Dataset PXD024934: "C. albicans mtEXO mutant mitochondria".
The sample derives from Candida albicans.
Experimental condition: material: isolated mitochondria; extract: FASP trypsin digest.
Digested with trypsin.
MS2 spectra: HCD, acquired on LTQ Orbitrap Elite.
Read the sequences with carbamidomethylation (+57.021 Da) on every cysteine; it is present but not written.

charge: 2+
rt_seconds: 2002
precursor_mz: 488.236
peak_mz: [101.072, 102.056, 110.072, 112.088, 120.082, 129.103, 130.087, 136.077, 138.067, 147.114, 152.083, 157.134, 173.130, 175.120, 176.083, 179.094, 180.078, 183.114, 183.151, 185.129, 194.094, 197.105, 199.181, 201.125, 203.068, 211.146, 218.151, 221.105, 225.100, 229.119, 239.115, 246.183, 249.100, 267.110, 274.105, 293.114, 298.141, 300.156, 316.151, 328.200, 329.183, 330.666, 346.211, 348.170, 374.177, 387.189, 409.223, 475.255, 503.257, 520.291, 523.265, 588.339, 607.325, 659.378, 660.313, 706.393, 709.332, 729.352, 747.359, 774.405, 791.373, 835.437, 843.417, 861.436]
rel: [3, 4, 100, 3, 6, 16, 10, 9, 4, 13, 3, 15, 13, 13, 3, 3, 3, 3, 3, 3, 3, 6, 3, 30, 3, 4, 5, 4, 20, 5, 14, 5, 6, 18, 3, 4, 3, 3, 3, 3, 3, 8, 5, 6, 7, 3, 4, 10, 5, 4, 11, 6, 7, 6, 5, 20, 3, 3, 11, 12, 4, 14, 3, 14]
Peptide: DLSHNFSR (confidence 99%)
Mods: none | Elemental formula: C41H62N14O14 | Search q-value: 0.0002 | Measured neutral mass: 974.457 Da | Stretches of unproven order: D1-L2, F6-S7
Ions assigned:
mz,ion
175.120,y1+
409.223,y3+
523.265,y4+
330.666,y5++
747.359,y6+
374.177,y6++
229.119,b2+
316.151,b3+
729.352,y6-H2O+
843.417,y7-NH3+
298.141,b3-H2O+
201.125,a2+
110.072,imm. H
112.088,imm. R-NH3
120.082,imm. F
Further peaks fit a co-eluting peptide: HEVSPFTR (2+, m/z 486.75): b2+ 267.110, y4+ 520.291, y5+ 607.325, y6+ 706.393, y7+ 835.437